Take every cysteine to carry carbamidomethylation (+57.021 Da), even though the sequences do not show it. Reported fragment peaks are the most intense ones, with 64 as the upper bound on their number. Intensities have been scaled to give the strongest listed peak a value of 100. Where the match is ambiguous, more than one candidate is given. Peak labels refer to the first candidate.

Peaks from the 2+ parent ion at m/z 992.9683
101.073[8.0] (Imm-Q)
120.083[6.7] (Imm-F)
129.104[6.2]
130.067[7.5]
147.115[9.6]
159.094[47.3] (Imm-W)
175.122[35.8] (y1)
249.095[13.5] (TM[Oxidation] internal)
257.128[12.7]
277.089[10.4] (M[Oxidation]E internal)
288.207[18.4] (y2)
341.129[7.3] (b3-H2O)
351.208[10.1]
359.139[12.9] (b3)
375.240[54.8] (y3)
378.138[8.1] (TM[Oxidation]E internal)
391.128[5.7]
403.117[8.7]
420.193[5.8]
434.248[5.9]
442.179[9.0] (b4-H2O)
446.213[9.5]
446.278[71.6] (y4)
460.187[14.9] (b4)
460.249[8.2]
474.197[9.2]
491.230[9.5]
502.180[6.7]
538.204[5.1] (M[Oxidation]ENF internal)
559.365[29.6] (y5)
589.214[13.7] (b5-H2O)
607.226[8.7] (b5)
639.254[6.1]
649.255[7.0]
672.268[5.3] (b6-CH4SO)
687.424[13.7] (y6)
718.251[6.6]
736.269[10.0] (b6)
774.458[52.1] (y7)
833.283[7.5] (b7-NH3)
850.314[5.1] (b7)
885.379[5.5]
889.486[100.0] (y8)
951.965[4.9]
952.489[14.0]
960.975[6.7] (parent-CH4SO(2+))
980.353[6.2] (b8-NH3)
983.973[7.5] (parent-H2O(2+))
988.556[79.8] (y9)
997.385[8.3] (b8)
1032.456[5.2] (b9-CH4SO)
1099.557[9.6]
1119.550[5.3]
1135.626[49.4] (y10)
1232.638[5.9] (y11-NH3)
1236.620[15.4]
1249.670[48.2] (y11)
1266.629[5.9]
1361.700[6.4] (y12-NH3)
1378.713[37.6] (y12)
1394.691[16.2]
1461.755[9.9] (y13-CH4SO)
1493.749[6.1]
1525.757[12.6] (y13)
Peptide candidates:
1. GDWTM[Oxidation]ENFVDSQIASIR - high, 99%
Precursor mass error: +11.3 ppm | Matched intensity: 80% | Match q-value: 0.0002 | Protein: GMP synthase [glutamine-hydrolyzing] (guaA, A0A1D2LS55) | Species: Brochothrix thermosphacta | Order not fixed by the main ion series: G1-W3

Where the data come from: Conditions of this sample: material: bacterial cells; medium: meat simulation medium; time: exponential growth phase. Digestion protease: trypsin. Tandem mass spectra were obtained on Q Exactive HF-X by means of HCD fragmentation.